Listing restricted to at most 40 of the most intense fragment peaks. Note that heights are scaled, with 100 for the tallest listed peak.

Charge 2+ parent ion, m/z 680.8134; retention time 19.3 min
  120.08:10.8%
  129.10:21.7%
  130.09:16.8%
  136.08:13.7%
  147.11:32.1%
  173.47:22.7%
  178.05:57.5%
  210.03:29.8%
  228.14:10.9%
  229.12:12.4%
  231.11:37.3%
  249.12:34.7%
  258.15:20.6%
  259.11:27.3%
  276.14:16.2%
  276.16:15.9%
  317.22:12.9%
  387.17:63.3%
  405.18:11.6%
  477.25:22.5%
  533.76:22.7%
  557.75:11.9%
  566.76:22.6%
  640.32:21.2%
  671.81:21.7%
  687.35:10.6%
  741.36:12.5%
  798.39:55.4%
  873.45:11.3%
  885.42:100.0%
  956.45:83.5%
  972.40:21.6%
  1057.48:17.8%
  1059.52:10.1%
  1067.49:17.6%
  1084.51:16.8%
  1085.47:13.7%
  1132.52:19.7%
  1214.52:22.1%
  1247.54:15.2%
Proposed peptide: EFQASGTYC[Carbamidomethyl]GIK
Est. probability: 99%
Formula: C59H89N15O20S
Theoretical neutral mass: 1359.6129 Da
Precursor mass error: -0.5 ppm
Explained intensity: 65%
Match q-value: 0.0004
Source protein: Arginine biosynthesis bifunctional protein ArgJ (argJ, Q1PZS8)
Measured neutral mass: 1359.612 Da
Ion assignments: imm. F (120.08); y1-H2O+ (129.10); y1-NH3+ (130.09); imm. Y (136.08); y1+ (147.11); a2+ (249.12); b2-H2O+ (259.11); int. FQ (276.14); y3+ (317.22); b3-H2O+ (387.17); b3+ (405.18); y4+ (477.25); y10-H2O++ (533.76); y5+ (640.32); precursor-H2O++ (671.81); y6+ (741.36); y7+ (798.39); y8+ (885.42); y9+ (956.45); y10-NH3+ (1067.49); y10+ (1084.51); b11+ (1214.52)

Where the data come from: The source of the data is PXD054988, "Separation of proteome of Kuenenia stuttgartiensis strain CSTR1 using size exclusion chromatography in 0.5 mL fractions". The sample comes from Candidatus Kuenenia stuttgartensis. Recorded for this sample: run type: fraction series; strain: CSTR1; material: cell extract; extract: size exclusion fraction F18 (0.5 mL); fraction: F18. The protease here was trypsin. Fragmentation was carried out by HCD, with Orbitrap Fusion as the instrument.